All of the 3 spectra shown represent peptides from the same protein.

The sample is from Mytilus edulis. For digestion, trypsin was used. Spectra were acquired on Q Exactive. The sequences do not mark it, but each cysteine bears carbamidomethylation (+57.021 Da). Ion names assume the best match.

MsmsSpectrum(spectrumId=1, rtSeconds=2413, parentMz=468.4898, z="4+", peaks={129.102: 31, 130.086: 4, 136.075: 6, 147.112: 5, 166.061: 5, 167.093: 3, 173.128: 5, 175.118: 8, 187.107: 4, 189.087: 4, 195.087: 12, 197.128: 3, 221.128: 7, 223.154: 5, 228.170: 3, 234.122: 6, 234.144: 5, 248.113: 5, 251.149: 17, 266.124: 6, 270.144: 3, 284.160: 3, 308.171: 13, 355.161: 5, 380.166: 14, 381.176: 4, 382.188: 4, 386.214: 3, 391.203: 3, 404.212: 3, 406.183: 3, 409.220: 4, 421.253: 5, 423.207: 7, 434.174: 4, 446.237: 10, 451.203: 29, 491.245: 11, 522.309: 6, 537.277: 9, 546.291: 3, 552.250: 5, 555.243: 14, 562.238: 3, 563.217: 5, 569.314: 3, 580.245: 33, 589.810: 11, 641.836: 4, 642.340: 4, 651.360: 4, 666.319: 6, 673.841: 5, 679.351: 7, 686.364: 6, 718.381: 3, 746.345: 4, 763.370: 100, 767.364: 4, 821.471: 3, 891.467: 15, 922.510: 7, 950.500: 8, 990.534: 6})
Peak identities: 175.118 = y1 +R, 409.220 = y3 +YA, 537.277 = y4 +Q, 666.319 = y5 +E, 763.370 = y6 +P, 382.188 = y6^2+, 891.467 = y7 +K, 446.237 = y7^2+, 990.534 = y8 +V, 546.291 = y9^2+ +T, 589.810 = y10^2+ +S, 195.087 = b2 +HG, 266.124 = b3 +A, 380.166 = b4 +N, 451.203 = b5 +A, 580.245 = b6 +E, 746.345 = y6-NH3, 248.113 = b3-H2O, 434.174 = b5-NH3, 562.238 = b6-H2O, 563.217 = b6-NH3, 167.093 = a2, 423.207 = a5, 552.250 = a6, 189.087 = ST internal, 228.170 = VK internal, 355.161 = PEQ internal, 136.075 = Imm-Y
Assignment: HGANAEISTVKPEQYAR
Estimated confidence: very strong

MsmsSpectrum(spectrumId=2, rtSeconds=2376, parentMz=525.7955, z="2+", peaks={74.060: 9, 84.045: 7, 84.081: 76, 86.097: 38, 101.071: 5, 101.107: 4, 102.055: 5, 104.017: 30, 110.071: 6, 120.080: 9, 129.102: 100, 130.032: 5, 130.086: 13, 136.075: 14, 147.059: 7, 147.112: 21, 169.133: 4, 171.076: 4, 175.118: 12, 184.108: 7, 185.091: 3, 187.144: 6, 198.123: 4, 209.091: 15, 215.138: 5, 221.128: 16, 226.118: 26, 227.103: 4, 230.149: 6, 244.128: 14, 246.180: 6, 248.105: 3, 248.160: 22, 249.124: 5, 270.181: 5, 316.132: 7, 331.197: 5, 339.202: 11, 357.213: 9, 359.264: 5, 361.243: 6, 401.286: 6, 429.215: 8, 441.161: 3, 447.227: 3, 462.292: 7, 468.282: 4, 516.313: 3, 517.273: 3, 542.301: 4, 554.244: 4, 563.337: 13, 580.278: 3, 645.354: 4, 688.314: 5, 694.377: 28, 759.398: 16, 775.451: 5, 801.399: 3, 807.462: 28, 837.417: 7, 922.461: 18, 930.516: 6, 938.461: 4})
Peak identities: 147.112 = y1 +K, 248.160 = y2 +T, 361.243 = y3 +I, 462.292 = y4 +T, 563.337 = y5 +T, 694.377 = y6 +M, 807.462 = y7 +L, 468.282 = y8^2+ +K, 244.128 = b2 +DK, 357.213 = b3 +L, 129.102 = y1-H2O, 130.086 = y1-NH3, 230.149 = y2-H2O, 226.118 = b2-H2O, 227.103 = b2-NH3, 339.202 = b3-H2O, 447.227 = LMTT internal, 74.060 = Imm-T, 84.081 = Imm-K-NH3, 86.097 = Imm-L/I, 101.107 = Imm-K
Assignment: DKLMTTITK
Estimated confidence: very strong

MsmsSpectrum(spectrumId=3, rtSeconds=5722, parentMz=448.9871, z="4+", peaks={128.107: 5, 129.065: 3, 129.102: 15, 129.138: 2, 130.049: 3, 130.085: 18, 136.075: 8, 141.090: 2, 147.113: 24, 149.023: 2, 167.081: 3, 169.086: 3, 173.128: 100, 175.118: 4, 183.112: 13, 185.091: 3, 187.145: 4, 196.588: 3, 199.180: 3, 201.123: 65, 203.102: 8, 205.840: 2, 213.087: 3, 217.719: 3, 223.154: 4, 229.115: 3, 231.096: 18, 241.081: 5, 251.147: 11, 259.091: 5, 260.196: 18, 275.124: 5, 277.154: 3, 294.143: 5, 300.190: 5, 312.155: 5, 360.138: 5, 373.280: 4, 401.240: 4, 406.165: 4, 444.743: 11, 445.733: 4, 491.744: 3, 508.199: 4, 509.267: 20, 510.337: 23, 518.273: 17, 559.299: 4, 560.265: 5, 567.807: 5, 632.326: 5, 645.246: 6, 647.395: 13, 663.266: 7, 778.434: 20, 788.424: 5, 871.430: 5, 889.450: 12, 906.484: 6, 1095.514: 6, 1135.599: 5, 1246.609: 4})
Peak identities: 147.113 = y1 +K, 260.196 = y2 +L, 373.280 = y3 +I, 187.145 = y3^2+, 510.337 = y4 +H, 647.395 = y5 +H, 778.434 = y6 +M, 906.484 = y7 +Q, 518.273 = y8^2+ +E, 567.807 = y9^2+ +V, 632.326 = y10^2+ +E, 201.123 = b2 +SL, 300.190 = b3 +V, 401.240 = b4 +T, 129.102 = y1-H2O, 130.085 = y1-NH3, 509.267 = y8-H2O^2+, 559.299 = y9-NH3^2+, 1246.609 = y10-NH3, 183.112 = b2-H2O, 173.128 = a2, 203.102 = TE-CO internal, 213.087 = TE-H2O internal, 223.154 = HI-CO internal, 229.115 = EV internal, 231.096 = TE internal, 241.081 = EE-H2O internal, 251.147 = HI internal, 259.091 = EE internal, 275.124 = HH internal, 360.138 = TEE internal, 406.165 = MHH internal
Assignment: SLVTEEVEQMHHILK
Estimated confidence: very strong

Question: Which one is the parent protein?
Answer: 1-phosphatidylinositol-5-phosphate 4-kinase (MEDL_59302, A0A8S3UTM7).

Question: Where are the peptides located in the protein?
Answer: SLVTEEVEQMHHILK (135-149), DKLMTTITK (264-272), HGANAEISTVKPEQYAR (397-413).

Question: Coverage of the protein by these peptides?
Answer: Residue count: 41 covered of 424 total (10%).